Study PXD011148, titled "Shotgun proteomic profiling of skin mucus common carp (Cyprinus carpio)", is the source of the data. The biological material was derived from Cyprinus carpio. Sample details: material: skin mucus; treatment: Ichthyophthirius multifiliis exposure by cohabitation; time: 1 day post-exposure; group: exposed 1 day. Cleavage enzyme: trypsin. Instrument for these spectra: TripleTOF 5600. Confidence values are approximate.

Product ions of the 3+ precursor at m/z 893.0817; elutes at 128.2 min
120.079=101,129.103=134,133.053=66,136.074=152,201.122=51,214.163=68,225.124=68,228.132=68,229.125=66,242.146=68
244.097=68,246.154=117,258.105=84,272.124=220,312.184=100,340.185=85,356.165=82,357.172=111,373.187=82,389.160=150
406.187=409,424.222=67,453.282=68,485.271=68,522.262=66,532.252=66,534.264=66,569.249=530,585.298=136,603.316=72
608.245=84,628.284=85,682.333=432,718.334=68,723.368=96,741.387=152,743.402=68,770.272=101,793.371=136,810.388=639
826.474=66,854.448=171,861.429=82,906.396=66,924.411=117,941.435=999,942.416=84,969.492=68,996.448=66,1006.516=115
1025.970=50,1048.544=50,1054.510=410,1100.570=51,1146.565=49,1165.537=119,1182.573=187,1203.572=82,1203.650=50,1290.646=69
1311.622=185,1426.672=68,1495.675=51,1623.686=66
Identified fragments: 941.44 (y7); 810.39 (y6); 569.25 (y4); 682.33 (y5); 1054.51 (y8); 406.19 (y3); 272.12 (b3); 1182.57 (y9); 1311.62 (y10); 854.45 (b8); 136.07 (immonium Y); 741.39 (b7); 389.16 (y3-NH3); 793.37 (y6-NH3); 129.10 (a2); 1165.54 (y9-NH3); 246.15 (y2); 924.41 (y7-NH3); 723.37 (b7-H2O); 628.28 (b6); 1203.57 (b11); 969.49 (b9); 1495.68 (b13)
Suggested sequence: GVDLDQLLDM[Oxidation]SYEQLMQLYC[Carbamidomethyl]AR [99%]
Modified residues: oxidation on M10 and carbamidomethylation on C20
Intensity explained: 65%
Backbone bonds with an ion: 15 of 21
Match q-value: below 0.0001
Observed mass: 2676.223 Da